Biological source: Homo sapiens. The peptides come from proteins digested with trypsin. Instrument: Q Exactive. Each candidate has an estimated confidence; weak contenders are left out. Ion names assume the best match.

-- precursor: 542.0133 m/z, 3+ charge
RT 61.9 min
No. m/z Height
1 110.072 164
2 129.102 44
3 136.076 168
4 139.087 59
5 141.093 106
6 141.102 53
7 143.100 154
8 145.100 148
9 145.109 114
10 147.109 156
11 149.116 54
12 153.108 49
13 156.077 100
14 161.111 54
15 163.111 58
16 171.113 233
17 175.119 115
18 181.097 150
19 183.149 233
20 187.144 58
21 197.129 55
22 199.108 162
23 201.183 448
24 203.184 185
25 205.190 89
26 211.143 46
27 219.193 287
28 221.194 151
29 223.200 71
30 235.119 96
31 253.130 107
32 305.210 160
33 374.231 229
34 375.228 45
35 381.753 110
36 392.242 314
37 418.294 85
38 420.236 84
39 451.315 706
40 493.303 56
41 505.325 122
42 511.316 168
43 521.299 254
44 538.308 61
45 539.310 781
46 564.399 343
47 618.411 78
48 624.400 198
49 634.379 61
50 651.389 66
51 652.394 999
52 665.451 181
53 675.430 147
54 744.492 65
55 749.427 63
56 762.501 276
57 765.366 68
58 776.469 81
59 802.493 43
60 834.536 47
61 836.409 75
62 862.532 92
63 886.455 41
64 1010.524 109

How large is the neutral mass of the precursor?
In daltons, 1623.018, from (m/z − 1.00728) × 3.

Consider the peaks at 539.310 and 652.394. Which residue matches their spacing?
The interval measures 113.084 and matches leucine or isoleucine (L/I), residue mass 113.084.

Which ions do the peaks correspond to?
y1 +K[iTRAQ8plex] = 451.315, y2 +I = 564.399, y3 +T = 665.451, y4 +P = 762.501, y4^2 = 381.753, b1 +[iTRAQ8plex]-S = 392.242, b2 +F = 539.310, b3 +L = 652.394, b5 +PL = 862.532, y4-H2O = 744.492, b2-H2O = 521.299, b3-H2O = 634.379, a2 = 511.316, a3 = 624.400, a5 = 834.536, int. PT-CO = 171.113, int. PT-H2O = 181.097, int. LP-CO = 183.149, int. PT = 199.108, int. LP = 211.143, intact tag = 305.210

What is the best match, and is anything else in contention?
1. [iTRAQ8plex]-SFLPLPTIK[iTRAQ8plex] | 99%

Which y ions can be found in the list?
y1, y2, y3 and y4.

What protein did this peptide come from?
Basement membrane-specific heparan sulfate proteoglycan core protein (HSPG2, P98160), residues 3672 to 3680.